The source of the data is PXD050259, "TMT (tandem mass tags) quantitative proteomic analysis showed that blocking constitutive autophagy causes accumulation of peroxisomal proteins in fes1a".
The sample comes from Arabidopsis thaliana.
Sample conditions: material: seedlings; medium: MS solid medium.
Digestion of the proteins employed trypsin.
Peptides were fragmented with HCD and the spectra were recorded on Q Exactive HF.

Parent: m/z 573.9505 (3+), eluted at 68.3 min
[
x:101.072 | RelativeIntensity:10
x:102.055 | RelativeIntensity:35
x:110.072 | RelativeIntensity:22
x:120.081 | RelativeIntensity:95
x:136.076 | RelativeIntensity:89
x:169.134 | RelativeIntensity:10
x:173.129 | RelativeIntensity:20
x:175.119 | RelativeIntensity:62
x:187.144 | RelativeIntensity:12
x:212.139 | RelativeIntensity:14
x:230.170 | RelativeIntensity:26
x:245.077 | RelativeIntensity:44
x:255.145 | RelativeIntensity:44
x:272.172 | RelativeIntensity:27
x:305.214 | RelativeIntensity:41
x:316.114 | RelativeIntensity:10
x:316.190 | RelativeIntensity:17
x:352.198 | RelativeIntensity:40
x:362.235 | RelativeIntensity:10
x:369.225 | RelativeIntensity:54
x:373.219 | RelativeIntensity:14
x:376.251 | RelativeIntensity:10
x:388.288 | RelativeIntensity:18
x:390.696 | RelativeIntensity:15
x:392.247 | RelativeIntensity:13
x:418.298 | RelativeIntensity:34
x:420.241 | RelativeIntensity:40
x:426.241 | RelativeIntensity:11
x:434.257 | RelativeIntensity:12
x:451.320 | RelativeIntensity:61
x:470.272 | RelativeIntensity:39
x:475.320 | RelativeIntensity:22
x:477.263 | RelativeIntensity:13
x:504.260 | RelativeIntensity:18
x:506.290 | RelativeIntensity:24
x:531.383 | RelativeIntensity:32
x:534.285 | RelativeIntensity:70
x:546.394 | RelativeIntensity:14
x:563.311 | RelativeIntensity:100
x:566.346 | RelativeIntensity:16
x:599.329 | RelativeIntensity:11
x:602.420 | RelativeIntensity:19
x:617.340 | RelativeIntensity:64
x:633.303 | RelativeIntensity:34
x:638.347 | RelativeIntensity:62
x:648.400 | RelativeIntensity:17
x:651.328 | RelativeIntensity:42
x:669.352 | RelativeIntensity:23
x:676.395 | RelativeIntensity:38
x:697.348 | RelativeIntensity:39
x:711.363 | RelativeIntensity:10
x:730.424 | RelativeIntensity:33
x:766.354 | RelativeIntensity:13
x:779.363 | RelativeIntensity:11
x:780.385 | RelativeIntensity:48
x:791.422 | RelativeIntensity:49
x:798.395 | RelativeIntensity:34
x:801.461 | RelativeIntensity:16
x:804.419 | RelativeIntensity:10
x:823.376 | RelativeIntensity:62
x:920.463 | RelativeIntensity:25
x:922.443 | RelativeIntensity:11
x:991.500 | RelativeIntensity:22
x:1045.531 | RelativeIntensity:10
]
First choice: (+304.21)-N(+0.98)GGYTVGDFMTPR
ID confidence: almost certain
Also possible: none
Chemical formula: C69[13C]7H115N17[15N]2O24S | Monoisotopic mass: 1718.8259 Da | Precursor mass error: +2.2 ppm | Neutral mass: 1718.830 Da | Residues whose order the peaks leave open: none
Interpreted peaks:
- 120.081: immonium F
- 136.076: immonium Y
- 175.119: y1
- 255.145: y2-NH3
- 272.172: y2
- 305.214: tag ion
- 373.219: y3
- 392.247: a1
- 420.241: b1
- 477.263: b2
- 504.260: y4
- 506.290: a3
- 534.285: b3
- 651.328: y5
- 669.352: a4
- 697.348: b4
- 766.354: y6
- 780.385: b5-H2O
- 798.395: b5
- 823.376: y7
- 922.443: y8